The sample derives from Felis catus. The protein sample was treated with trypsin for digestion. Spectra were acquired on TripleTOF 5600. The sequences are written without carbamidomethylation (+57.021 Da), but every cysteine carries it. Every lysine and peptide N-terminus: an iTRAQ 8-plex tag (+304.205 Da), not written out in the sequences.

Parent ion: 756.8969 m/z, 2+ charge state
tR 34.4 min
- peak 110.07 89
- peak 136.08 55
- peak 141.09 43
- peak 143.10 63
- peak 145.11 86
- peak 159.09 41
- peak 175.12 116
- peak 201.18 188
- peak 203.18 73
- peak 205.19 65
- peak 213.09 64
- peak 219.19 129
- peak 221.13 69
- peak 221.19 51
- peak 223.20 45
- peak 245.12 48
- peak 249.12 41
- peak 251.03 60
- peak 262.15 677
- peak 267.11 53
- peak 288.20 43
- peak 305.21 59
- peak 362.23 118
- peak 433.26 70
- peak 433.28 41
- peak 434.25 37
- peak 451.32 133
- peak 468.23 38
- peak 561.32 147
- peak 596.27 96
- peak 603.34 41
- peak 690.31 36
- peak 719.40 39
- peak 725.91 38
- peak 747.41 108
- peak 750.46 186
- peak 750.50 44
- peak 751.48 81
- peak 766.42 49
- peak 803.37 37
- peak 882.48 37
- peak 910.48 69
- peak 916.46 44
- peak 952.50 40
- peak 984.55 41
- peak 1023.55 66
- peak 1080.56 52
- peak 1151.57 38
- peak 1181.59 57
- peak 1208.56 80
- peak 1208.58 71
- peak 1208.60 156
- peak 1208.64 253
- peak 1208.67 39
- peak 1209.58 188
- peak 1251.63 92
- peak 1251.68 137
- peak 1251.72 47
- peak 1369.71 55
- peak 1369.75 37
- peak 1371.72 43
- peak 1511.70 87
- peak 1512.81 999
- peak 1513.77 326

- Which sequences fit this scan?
  GAQWYLIDSR
Certainty: 90%
Other contenders: -

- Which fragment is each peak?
  immonium Y at 136.08, immonium W at 159.09, y1+ at 175.12, y2-NH3+ at 245.12, y2+ at 262.15, cleaved tag at 305.21, b1+ at 362.23, b2+ at 433.26, y7-NH3++ at 468.23, b3+ at 561.32, y5+ at 603.34, b4+ at 747.41, y6+ at 766.42, b5+ at 910.48, y7+ at 952.50, b6+ at 1023.55, y8+ at 1080.56, y9+ at 1151.57, b8+ at 1251.68, precursor+ at 1512.81

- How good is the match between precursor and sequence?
  Taking 756.9092 as the calculated m/z, the error equals -16.3 ppm.

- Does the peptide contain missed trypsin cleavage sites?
  Count: 0.

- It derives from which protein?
  Ubiquitin carboxyl-terminal hydrolase (USP4, A0ABI7ZS86), residues 31 to 40.